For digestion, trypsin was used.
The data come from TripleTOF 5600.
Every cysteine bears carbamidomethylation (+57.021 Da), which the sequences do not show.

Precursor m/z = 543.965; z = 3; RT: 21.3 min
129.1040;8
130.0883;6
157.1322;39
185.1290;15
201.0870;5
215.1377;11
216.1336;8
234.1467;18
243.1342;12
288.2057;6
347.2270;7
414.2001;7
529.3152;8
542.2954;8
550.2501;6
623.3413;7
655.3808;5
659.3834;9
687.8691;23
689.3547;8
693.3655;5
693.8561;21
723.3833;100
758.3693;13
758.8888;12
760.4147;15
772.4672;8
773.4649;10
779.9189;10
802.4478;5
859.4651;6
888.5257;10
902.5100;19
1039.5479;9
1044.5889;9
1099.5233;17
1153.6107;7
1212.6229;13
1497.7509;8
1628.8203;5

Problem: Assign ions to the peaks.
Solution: 234.15 = y2; 347.23 = y3; 760.41 = y7; 888.53 = y8; 1044.59 = y10; 623.34 = y12++; 687.87 = y13++; 723.38 = y14++; 779.92 = y15++; 185.13 = b2; 130.09 = y1-NH3; 216.13 = y2-H2O; 157.13 = a2; 201.09 = int AE; 215.14 = int EL-CO; 243.13 = int EL; 414.20 = int GNEL

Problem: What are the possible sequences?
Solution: ALAENSGVKGNELISK (secure)

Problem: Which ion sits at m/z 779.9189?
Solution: The ion observed at m/z 779.9189 is y15++. It represents the last 15 residues (LAENSGVKGNELISK), charge 2+.